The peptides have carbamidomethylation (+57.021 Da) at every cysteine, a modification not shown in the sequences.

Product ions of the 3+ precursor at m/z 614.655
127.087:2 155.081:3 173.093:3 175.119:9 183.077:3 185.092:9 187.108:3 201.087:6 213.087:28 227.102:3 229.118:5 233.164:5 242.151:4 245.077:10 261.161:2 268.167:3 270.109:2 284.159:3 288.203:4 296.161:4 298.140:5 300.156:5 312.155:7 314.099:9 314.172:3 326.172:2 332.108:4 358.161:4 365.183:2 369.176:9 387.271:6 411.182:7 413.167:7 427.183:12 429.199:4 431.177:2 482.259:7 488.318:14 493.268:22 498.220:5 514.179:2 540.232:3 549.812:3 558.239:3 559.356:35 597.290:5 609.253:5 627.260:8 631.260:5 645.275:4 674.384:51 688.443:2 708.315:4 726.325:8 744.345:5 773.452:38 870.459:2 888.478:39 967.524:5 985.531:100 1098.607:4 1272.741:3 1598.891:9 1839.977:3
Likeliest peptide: EAIDESVLPDVDATVLR
ID confidence: 99%
Close rivals: -
PTMs: none
Molecular formula: C79H132N20O30
Bonds covered: 15 of 16
From protein: Actin cytoskeleton-regulatory complex protein SLA1 (SMACR_00471, A0A8S9A407)
Residues whose order the peaks leave open: E1-A2
What each peak is: 173.093: a2, 175.119: y1, 183.077: b2-H2O, 185.092: int PD-CO, 187.108: int SV, 201.087: b2, 213.087: int PD, 229.118: int ID, 245.077: int DE, 288.203: y2, 296.161: b3-H2O, 300.156: int AID, 312.155: int PDV, 314.099: int DES-H2O, 314.172: b3, 326.172: int LPD, 332.108: int DES, 358.161: int IDE, 387.271: y3, 427.183: int PDVD, 429.199: b4, 431.177: int DESV, 488.318: y4, 493.268: y9²⁺, 498.220: int PDVDA, 540.232: b5-H2O, 549.812: y10²⁺, 558.239: b5, 559.356: y5, 627.260: b6-H2O, 645.275: b6, 674.384: y6, 726.325: b7-H2O, 744.345: b7, 773.452: y7, 888.478: y8, 967.524: y9-H2O, 985.531: y9, 1098.607: y10

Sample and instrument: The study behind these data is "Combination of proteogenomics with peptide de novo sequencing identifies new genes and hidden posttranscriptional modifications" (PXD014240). Organism(s): Sordaria macrospora. The sample: strain: R19027 (wild type); genotype: wild type; genome: PRJNA391581; material: mycelium; time: 7 days; medium: BMM liquid medium; method: trypsin digestion, pH 8. Proteins were proteolysed with trypsin.